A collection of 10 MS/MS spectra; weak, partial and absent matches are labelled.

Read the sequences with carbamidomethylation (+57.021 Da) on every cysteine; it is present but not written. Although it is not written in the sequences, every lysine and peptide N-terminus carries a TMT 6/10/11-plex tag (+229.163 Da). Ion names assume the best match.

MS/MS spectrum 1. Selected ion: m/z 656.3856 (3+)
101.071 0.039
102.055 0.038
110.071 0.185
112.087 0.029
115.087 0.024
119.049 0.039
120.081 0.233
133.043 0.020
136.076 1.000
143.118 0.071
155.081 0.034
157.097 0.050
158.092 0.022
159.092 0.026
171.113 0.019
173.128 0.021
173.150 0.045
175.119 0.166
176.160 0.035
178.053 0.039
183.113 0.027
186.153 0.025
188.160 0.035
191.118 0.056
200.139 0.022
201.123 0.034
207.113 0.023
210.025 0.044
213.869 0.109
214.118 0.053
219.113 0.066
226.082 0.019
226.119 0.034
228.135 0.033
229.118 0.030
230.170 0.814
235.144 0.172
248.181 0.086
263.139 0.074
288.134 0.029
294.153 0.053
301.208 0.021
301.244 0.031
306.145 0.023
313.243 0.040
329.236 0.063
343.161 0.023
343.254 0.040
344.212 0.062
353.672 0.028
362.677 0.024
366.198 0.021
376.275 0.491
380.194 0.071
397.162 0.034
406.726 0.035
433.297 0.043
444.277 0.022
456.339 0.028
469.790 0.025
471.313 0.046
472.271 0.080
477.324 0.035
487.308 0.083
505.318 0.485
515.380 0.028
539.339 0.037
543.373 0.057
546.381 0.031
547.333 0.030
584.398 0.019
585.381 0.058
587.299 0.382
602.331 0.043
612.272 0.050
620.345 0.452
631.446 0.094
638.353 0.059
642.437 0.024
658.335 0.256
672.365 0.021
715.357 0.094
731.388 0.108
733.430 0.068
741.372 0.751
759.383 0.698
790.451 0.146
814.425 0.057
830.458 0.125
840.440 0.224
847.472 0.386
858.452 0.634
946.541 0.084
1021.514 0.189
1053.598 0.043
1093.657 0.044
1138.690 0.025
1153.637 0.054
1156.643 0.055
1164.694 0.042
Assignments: none
Ranked matches: no peptide assigned
Observed mass: 1966.135 Da

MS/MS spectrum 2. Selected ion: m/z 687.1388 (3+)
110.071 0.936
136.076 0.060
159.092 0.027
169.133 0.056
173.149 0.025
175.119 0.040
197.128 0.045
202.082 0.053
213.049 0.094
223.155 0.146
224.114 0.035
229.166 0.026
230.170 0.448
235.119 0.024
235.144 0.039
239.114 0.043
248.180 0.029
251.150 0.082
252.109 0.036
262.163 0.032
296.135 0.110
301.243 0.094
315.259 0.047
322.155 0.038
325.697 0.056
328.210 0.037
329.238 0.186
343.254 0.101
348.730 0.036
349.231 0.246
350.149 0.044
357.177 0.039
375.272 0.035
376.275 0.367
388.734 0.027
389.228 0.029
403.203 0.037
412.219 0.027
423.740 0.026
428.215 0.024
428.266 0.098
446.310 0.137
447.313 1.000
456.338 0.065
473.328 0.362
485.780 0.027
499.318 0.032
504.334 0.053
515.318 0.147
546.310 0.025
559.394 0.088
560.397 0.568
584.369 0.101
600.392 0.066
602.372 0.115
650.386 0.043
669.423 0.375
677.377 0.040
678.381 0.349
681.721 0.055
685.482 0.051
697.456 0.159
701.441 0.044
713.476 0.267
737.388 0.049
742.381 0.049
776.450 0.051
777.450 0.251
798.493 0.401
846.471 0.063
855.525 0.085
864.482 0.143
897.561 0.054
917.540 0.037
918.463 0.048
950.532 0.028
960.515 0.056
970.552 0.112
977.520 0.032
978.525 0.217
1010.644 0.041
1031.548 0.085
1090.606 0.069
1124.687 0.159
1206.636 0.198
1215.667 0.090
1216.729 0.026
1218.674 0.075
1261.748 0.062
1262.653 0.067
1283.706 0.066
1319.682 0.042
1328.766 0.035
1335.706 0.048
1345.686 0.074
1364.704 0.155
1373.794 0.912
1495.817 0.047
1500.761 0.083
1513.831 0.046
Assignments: none
Ranked matches: unknown
Observed mass: 2058.395 Da

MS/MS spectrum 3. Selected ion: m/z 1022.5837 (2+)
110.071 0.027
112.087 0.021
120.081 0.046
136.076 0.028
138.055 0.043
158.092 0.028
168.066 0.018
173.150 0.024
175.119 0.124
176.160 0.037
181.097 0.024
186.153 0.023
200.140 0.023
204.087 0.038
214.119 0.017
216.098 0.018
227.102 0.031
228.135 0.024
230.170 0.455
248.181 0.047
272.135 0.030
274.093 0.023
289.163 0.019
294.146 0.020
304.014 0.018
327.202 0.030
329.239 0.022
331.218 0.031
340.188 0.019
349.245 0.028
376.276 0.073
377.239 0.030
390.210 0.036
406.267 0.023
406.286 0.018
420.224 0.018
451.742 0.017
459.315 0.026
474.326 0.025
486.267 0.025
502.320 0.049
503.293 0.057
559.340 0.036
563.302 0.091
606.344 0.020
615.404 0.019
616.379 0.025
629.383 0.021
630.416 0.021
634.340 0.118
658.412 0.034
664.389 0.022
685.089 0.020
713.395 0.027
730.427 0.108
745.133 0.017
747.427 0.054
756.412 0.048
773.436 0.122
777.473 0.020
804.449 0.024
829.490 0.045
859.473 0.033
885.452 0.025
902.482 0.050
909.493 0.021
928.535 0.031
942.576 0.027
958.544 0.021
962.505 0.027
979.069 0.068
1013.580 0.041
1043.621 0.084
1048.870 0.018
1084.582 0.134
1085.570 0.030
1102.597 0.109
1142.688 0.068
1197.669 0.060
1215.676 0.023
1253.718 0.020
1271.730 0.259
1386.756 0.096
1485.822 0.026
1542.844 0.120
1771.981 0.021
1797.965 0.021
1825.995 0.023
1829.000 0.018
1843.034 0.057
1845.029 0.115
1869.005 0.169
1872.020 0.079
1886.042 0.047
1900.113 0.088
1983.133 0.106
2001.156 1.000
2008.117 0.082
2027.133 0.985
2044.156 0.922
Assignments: none
Ranked matches: none found
Observed mass: 2043.153 Da

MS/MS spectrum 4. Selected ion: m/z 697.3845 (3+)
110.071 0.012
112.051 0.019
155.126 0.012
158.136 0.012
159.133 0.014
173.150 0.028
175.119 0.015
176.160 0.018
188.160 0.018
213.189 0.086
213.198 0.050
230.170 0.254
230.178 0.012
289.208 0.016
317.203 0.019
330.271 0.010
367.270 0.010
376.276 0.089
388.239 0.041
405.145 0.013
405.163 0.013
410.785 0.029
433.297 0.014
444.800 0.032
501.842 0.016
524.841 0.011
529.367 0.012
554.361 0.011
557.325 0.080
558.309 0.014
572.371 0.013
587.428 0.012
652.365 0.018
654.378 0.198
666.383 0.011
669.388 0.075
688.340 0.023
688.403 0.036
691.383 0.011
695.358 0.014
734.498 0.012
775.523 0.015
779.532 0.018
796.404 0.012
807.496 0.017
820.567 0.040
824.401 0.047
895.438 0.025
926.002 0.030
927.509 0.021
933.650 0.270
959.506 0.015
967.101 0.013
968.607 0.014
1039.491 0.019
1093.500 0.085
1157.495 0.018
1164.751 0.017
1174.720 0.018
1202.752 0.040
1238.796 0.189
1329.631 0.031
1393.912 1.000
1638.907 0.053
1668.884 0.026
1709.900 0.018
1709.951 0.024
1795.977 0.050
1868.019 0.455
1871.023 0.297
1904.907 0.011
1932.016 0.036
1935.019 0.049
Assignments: none
Ranked matches: not identified
Observed mass: 2089.132 Da

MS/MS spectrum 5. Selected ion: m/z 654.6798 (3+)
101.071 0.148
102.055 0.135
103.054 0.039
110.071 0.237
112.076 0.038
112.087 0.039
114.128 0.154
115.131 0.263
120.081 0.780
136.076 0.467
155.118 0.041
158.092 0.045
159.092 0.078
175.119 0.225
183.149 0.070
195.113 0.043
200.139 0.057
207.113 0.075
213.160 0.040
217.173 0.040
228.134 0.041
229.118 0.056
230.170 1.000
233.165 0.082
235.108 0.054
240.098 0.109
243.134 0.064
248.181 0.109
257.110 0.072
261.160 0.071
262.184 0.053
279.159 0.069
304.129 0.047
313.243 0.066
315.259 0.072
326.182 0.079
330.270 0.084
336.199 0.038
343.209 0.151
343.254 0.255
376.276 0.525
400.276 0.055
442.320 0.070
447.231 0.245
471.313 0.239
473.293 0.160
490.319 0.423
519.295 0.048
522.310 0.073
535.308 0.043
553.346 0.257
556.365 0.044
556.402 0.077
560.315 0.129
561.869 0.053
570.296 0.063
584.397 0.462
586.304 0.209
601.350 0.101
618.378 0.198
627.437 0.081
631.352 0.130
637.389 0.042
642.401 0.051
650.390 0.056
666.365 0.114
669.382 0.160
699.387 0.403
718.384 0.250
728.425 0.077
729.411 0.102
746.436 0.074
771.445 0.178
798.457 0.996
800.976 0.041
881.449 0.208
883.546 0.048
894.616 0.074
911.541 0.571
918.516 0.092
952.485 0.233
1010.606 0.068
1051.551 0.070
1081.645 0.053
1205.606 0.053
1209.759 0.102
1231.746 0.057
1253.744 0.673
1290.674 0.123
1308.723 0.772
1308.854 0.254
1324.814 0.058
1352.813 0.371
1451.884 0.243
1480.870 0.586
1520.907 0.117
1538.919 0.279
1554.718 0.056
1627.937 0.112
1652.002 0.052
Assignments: none
Ranked matches: unknown
Observed mass: 1961.018 Da

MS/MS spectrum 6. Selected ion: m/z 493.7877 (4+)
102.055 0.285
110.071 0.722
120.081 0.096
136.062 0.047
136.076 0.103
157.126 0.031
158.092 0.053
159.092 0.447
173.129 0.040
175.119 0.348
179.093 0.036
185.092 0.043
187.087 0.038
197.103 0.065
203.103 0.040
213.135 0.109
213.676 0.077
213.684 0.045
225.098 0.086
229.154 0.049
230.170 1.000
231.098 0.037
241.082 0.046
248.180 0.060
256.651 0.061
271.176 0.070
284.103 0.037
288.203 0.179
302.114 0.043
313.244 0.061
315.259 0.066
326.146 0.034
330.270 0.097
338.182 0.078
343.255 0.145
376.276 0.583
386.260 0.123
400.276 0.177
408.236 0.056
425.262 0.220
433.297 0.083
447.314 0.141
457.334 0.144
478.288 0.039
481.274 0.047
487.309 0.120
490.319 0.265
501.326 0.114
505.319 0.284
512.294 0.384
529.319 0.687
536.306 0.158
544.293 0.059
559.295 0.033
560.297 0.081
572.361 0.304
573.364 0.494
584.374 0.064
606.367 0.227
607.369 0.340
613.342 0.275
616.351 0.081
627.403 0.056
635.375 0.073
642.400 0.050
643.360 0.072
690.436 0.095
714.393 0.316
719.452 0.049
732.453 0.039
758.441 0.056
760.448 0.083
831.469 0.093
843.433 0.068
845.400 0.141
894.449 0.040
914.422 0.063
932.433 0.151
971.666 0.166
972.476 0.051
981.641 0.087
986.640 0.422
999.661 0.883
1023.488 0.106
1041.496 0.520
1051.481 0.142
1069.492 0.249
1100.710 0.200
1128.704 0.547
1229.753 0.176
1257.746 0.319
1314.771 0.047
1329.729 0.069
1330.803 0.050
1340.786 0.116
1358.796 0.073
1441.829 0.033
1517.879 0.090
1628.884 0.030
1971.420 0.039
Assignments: none
Ranked matches: no confident match
Observed mass: 1971.122 Da

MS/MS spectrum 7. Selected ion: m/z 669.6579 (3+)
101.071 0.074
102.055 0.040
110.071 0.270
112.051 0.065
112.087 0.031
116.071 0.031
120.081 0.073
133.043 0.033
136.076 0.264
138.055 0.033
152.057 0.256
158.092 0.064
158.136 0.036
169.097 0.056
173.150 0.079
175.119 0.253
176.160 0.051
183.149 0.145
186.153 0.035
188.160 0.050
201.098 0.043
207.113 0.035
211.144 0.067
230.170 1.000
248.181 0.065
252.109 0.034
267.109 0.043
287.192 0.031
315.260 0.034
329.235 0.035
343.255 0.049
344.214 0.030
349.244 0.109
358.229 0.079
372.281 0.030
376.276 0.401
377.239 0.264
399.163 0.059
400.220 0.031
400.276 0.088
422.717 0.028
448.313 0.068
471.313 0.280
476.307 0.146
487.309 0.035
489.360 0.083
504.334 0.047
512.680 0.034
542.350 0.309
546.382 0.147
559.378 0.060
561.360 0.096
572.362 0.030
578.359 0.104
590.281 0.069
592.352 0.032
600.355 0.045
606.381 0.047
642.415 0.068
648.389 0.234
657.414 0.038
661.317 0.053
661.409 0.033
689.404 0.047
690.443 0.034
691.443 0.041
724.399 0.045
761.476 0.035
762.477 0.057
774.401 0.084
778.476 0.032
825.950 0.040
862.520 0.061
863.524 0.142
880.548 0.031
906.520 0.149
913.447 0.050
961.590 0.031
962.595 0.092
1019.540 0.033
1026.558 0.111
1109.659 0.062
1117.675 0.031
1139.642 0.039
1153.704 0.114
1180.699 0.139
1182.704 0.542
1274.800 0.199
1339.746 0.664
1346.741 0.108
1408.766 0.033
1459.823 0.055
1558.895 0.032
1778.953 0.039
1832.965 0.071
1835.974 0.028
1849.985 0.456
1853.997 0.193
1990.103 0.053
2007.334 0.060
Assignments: none
Ranked matches: no peptide assigned
Observed mass: 2005.952 Da

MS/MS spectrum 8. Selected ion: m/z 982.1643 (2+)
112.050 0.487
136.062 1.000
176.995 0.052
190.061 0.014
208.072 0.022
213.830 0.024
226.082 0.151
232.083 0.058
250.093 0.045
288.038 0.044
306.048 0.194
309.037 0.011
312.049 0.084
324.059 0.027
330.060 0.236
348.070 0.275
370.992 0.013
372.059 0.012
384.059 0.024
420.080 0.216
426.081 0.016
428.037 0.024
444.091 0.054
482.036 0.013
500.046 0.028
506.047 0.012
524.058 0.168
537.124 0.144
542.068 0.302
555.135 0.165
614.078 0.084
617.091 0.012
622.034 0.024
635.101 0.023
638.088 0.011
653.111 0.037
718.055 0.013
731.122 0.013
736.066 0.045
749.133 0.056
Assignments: none
Ranked matches: unidentified
Observed mass: 1962.314 Da

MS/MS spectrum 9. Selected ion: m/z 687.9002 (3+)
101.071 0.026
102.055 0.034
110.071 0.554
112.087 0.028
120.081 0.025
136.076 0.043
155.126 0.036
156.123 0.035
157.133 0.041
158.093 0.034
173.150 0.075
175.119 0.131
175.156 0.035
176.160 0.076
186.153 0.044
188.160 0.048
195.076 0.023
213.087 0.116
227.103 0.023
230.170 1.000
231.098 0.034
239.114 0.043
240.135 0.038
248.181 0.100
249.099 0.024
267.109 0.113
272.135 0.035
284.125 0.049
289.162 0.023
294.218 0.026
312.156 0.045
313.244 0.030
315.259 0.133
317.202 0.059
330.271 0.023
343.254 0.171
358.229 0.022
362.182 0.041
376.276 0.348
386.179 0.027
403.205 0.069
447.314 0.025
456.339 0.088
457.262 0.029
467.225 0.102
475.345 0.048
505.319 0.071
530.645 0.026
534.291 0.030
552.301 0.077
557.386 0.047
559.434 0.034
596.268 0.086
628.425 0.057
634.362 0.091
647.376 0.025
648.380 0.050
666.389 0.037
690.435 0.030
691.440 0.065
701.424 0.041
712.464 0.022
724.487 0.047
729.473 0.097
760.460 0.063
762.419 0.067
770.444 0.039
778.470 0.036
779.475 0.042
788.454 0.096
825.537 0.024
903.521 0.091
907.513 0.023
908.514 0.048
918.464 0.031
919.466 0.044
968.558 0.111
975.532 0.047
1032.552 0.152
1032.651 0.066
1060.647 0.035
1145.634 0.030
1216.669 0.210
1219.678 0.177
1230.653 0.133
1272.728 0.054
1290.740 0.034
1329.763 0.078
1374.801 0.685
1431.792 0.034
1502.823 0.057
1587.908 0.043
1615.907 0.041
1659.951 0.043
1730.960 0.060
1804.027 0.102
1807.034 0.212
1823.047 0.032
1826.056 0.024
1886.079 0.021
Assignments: none
Ranked matches: no confident match
Observed mass: 2060.679 Da

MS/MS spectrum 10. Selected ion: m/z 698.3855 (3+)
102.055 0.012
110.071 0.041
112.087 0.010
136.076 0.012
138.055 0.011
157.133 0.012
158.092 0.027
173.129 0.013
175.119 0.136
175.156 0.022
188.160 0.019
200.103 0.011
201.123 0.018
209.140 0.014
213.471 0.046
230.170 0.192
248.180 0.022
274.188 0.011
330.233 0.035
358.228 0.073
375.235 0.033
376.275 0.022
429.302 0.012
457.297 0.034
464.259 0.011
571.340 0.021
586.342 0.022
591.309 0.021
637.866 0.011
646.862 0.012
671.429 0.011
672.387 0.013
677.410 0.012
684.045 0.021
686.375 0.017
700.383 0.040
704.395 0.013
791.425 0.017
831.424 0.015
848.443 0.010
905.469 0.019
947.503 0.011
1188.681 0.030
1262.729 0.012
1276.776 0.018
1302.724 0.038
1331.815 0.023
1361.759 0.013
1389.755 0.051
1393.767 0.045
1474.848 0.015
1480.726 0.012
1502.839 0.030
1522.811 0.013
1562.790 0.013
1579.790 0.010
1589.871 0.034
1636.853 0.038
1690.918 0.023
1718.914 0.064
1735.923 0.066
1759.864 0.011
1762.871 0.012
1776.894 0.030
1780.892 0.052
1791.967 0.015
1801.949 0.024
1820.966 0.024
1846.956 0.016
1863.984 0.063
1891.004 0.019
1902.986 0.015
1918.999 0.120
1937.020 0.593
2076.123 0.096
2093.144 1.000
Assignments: none
Ranked matches: unknown
Observed mass: 2092.135 Da

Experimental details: Organism of origin: Homo sapiens. The sample was digested using trypsin. MS instrument: Q Exactive HF-X. Where isotope peaks gave a fragment's charge, it was converted to its singly charged m/z.